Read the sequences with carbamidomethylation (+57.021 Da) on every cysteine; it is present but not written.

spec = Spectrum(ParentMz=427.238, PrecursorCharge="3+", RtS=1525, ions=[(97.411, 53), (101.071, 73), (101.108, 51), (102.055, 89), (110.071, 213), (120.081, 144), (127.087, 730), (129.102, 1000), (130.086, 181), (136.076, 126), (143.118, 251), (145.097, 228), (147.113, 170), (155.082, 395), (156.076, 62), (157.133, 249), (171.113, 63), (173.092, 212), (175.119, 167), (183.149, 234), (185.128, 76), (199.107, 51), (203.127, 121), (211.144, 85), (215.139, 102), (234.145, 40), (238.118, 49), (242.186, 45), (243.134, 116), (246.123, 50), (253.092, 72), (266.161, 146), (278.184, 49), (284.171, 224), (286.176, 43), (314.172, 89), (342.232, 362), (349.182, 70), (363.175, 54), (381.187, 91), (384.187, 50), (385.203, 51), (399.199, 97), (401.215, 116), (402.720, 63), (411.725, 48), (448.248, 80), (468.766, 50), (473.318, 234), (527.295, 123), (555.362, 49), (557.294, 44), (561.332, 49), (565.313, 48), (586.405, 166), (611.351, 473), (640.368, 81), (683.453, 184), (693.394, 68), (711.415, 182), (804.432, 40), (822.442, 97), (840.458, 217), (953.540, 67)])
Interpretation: GPTAIEAIKDHK - firm
Modified residues: none
Chemical formula: C56H94N16O18
Matched intensity: 47%
Observed mass: 1278.692 Da
Ions assigned:
129.102: y1-H2O
127.087: a2
155.082: b2
284.171: y2
840.458: y7
110.071: imm. H
711.415: y6
130.086: y1-NH3
147.113: y1
266.161: y2-H2O
527.295: y4
399.199: y3
822.442: y7-H2O
381.187: y3-H2O
102.055: imm. E
314.172: int AIE
953.540: y8
101.108: imm. K
468.766: y8-NH3^2+
238.118: b3-H2O
411.725: y7-H2O^2+
286.176: int TAI

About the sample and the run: Digestion: trypsin. Acquired on Q Exactive with HCD.